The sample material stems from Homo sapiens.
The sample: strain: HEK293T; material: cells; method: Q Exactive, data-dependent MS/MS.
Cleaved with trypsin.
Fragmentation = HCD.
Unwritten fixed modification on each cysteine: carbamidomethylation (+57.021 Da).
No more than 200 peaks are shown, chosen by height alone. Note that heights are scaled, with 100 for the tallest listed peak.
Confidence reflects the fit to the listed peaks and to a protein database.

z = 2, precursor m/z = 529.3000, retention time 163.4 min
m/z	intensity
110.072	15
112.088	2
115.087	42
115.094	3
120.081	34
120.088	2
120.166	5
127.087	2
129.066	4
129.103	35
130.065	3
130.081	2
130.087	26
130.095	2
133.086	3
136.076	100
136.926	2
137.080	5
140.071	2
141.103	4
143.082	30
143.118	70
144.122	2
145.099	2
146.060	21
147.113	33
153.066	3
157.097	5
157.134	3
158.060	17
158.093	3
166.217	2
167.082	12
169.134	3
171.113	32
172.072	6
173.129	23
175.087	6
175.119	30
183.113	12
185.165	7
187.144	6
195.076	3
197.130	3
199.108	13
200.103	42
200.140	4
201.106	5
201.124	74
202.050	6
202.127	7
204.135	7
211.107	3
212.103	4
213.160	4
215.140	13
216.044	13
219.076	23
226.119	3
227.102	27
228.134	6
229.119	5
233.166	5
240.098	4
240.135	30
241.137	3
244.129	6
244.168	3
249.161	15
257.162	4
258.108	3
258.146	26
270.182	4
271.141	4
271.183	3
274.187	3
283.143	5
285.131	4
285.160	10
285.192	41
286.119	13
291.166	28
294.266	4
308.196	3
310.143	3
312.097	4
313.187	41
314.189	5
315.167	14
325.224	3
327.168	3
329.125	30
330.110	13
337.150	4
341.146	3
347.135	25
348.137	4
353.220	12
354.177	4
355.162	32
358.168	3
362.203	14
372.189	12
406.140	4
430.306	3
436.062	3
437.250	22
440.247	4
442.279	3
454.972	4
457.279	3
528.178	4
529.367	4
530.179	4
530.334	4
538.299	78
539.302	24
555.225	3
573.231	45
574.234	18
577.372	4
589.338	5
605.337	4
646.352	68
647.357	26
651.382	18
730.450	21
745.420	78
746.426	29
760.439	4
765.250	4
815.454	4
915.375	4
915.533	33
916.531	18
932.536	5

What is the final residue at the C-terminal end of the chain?
Lysine, symbol K.

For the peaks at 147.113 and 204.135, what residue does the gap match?
The spacing of 57.022 matches glycine (G), whose residue mass is 57.021.

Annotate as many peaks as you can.
147.113  y1
204.135  y2
291.166  y3
362.203  y4
646.352  y7
745.420  y8
915.533  y10
143.082  b1
200.103  b2
313.187  b3
129.103  y1-H2O
130.087  y1-NH3
457.279  y5-H2O
315.167  y7-NH3++
115.087  a1
285.192  a3
270.182  int GIV
271.141  int VGN
201.106  b2 isotope
314.189  b3 isotope
647.357  y7 isotope
746.426  y8 isotope
916.531  y10 isotope

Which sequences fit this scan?
[+43.0058]-VGIVGNLASGK (prob. 90%)